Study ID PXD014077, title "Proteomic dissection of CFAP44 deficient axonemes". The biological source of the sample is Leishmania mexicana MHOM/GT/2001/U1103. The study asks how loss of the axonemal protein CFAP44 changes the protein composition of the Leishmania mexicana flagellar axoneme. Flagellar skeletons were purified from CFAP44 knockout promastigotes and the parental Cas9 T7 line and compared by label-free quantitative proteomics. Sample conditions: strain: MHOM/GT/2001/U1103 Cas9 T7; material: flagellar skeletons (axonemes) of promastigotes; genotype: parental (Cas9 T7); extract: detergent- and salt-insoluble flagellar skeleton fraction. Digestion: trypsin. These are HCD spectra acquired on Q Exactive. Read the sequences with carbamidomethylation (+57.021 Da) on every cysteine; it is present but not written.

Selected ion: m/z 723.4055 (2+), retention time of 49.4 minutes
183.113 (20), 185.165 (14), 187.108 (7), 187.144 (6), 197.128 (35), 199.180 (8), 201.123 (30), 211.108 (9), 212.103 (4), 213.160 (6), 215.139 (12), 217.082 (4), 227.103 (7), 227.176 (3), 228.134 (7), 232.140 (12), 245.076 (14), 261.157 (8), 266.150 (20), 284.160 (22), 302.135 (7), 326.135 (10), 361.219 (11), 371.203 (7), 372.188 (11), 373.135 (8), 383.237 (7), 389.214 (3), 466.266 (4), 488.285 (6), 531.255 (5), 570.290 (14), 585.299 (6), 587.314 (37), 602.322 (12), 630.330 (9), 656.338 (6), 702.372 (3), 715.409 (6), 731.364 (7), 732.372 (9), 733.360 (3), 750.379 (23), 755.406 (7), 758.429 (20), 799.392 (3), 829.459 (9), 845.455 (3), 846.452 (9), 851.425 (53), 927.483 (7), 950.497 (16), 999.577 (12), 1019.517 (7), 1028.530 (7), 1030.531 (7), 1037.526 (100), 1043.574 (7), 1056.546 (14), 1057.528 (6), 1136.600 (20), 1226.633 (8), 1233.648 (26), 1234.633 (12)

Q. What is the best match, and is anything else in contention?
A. LVPVSVTYPESVR, probability 0.99

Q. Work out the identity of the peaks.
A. 1037.526 y9, 851.425 y7, 587.314 y5, 197.128 int(VP), 201.123 int(VT), 1233.648 y11, 750.379 y6, 284.160 int(PVS), 266.150 int(PVS-18), 1136.600 y10, 183.113 int(VT-18), 950.497 y8, 570.290 y5-17, 185.165 a2, 361.219 y3, 732.372 y6-18, 187.108 int(VS), 1019.517 y9-18, 227.103 int(PE), 213.160 b2, 217.082 int(ES)

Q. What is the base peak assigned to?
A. Peak m/z 1037.526 -> y9: the last 9 residues (SVTYPESVR), charge 1+.

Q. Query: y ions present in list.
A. y3, y5, y6, y7, y8, y9, y10 and y11.

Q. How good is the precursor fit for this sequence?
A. The calculated m/z equals 723.4036; accordingly, the error equals +2.7 ppm.